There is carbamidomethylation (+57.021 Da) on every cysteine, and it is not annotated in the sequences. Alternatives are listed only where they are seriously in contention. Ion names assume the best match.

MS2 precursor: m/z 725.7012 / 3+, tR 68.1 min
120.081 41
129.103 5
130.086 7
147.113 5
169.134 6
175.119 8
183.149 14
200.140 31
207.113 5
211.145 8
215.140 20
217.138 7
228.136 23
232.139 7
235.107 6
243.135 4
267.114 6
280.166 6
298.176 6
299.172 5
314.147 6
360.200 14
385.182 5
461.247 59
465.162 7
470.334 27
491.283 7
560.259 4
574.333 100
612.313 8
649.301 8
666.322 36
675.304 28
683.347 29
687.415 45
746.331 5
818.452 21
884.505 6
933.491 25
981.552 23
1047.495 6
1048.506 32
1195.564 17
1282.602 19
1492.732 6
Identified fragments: 175.119: y1 +R; 232.139: y2 +G; 360.200: y3 +Q; 461.247: y4 +T; 574.333: y5 +L; 687.415: y6 +I; 818.452: y7 +M; 933.491: y8 +D; 1048.506: y9 +D; 1195.564: y10 +F; 1282.602: y11 +S; 1492.732: y13 +PL; 228.136: b2 +NI; 299.172: b3 +A; 612.313: b6 +NQA; 683.347: b7 +A; 666.322: b7-NH3; 200.140: a2; 183.149: int PL-CO; 207.113: int SF-CO; 211.145: int PL; 215.140: int LT; 235.107: int SF; 280.166: int PLS-H2O; 298.176: int PLS; 314.147: int ANQ; 385.182: int ANQA; 465.162: int SFDD; 675.304: int PLSFDD; 120.081: F immonium
Best hit: NIANQAAPLSFDDMILTQGR 0.99
PTMs: none | Theoretical neutral mass: 2174.0790 Da | Precursor mass error: +1.3 ppm | Intensity explained: 83% | Backbone bonds with an ion: 15 of 19 | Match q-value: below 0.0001 | Taxon: Brucella abortus | Observed mass: 2174.082 Da | Stretches of unproven order: N1-I2, N4-A6, P8-L9

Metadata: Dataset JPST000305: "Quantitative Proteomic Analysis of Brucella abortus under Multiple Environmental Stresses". Organism: Brucella abortus. The sample: strain: 104-M; material: cells. Digest: trypsin. Instrument | Q Exactive.